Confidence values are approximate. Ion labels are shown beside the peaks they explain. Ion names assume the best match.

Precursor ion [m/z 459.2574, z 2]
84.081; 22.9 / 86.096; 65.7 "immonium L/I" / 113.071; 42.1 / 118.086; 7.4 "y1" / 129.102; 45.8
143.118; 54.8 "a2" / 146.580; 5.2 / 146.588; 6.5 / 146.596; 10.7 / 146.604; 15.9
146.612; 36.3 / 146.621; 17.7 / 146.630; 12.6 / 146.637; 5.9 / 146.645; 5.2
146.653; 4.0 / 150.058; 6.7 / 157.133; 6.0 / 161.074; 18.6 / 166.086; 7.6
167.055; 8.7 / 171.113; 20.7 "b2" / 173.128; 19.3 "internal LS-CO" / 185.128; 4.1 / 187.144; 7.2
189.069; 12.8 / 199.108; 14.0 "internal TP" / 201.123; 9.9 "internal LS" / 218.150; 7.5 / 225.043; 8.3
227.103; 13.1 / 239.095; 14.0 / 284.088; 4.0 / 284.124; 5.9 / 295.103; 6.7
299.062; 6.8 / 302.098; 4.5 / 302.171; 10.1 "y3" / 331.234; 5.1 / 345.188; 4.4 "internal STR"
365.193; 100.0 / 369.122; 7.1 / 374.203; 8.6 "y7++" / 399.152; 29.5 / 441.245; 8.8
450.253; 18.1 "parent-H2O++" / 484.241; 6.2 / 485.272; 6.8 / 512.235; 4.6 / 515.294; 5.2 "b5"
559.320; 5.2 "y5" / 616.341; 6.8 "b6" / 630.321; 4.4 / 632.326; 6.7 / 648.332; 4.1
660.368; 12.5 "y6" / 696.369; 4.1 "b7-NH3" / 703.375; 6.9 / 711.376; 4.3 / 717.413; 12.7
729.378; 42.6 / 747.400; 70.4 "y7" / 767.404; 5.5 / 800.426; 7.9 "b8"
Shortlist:
- GLSTRTPSV - 0.99
Molecular formula: C38H68N12O14; Theoretical neutral mass: 916.4978 Da; Organism: Homo sapiens; Observed mass: 916.500 Da

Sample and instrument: The material is from Homo sapiens. Sample details: run type: fraction series; strain: SK-N-MC expressing HLA-A*02:01; material: cells; health: Ewing sarcoma; treatment: interferon gamma; dose: 100 IU/mL; time: 24 h; extract: HLA class I peptides (bb7.2 immunoprecipitation); fraction: 2. The experiment did not involve protease digestion of the sample. Acquired on Orbitrap Fusion with HCD.